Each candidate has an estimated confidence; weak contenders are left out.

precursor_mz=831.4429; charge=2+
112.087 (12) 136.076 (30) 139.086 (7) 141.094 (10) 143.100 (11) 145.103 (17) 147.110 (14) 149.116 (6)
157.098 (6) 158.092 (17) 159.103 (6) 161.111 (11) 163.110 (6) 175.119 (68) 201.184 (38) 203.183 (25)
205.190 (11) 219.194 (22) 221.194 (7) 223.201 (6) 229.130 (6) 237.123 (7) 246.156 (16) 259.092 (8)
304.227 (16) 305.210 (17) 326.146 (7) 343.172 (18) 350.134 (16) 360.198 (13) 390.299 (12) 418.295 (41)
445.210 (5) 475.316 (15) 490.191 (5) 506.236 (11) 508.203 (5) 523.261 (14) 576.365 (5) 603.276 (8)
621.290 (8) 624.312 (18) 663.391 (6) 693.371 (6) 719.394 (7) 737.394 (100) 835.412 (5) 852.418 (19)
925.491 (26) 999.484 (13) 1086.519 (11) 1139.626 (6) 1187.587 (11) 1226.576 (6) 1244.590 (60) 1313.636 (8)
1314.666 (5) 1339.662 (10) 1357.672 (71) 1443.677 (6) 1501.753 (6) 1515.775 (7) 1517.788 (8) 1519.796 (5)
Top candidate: (itraq8)-LGTSFDLTYNAR
Confidence: confident
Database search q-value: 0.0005
From protein: Uncharacterized protein (PHATRDRAFT_34096, B7FUQ4)
Protein's organism: Phaeodactylum tricornutum
Measured neutral mass: 1660.871 Da
Labelled peaks:
- y6, 737.39
- y1, 175.12
- y11, 1244.59
- b1, 418.30
- Y immonium, 136.08
- b6, 925.49
- y7, 852.42
- y3-17, 343.17
- y5, 624.31
- intact tag, 305.21
- y1-17, 158.09
- y2, 246.16
- int SFD, 350.13
- b2, 475.32
- y4, 523.26
- y3, 360.20
- y8, 999.48
- a1, 390.30
- R-17 immonium, 112.09
- y4-17, 506.24
- y9, 1086.52
- y2-17, 229.13
- b4, 663.39
- y11-18, 1226.58
- b8, 1139.63
- b3, 576.37

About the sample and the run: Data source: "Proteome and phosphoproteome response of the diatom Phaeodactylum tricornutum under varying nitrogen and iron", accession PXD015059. The sample is from Phaeodactylum tricornutum. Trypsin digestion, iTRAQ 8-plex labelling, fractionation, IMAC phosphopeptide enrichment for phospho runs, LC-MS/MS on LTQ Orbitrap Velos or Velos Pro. Sample details: material: cells. Cleavage enzyme: trypsin. The instrument used was LTQ Orbitrap Velos.